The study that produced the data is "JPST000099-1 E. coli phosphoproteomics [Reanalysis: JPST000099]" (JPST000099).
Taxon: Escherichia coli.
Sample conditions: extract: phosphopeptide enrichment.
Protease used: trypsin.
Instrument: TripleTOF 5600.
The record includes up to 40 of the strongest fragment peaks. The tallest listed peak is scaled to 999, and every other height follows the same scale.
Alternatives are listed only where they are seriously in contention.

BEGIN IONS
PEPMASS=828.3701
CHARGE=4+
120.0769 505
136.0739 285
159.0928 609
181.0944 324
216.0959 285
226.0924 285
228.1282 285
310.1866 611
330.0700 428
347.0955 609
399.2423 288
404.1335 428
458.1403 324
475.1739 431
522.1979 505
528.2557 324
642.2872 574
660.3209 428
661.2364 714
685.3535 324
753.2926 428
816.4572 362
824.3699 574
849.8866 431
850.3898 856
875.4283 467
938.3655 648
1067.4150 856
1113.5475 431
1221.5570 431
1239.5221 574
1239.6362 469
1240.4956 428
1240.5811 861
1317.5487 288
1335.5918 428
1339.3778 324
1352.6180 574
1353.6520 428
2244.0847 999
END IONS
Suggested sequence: AGWC(cam)ADYNEPTSFLNTMLSNSSMNTAHYK
Match probability: 0.60
Measured neutral mass: 3309.451 Da
Assignments: y11+ (1239.5221), y12+ (1352.6180), y15++ (849.8866), y20+ (2244.0847), b4+ (475.1739), b6+ (661.2364), y12-NH3+ (1335.5918), int GWC(cam) (404.1335), imm(Y) (136.0739), imm(W) (159.0928), y15++ M+1 (850.3898)